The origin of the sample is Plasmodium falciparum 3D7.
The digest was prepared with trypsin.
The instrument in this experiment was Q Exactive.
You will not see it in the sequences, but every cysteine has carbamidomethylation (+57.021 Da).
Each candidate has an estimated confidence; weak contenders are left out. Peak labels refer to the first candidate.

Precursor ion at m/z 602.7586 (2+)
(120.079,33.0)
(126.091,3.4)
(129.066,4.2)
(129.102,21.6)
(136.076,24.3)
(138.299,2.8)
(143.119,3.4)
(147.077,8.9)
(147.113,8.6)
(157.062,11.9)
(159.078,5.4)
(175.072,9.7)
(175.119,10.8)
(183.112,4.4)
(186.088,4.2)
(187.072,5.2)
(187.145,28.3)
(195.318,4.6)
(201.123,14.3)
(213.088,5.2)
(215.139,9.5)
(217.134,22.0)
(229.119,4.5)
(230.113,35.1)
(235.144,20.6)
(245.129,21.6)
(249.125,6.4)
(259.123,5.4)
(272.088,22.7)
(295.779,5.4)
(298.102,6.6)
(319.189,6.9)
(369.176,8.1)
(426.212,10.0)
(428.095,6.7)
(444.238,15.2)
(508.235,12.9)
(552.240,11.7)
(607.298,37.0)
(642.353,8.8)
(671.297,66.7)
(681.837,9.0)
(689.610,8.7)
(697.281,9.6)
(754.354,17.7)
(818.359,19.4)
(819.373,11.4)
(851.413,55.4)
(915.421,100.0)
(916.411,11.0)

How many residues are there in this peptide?
It contains 9 residues.

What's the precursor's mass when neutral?
Computed: 1203.503 Da. Method: (m/z − 1.00728) × 2.

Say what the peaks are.
y1 +R (175.119), y3 +WM[+15.9949] (508.235), y4 +Y (671.297), y5 +F (818.359), y6 +P (915.421), b2 +SS (175.072), b6 (697.281), y3-CH4SO (444.238), y4-CH4SO (607.298), b2-H2O (157.062), b3-H2O (272.088), a2 (147.077), int(DP) (213.088), int(PF-CO) (217.134), int(PF) (245.129), immonium F (120.079), immonium Y (136.076)

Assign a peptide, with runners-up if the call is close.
{"SSDPFYWM[+15.9949]R": "95%"}

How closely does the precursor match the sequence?
Referenced to the computed m/z of 602.7582, the error is +0.6 ppm.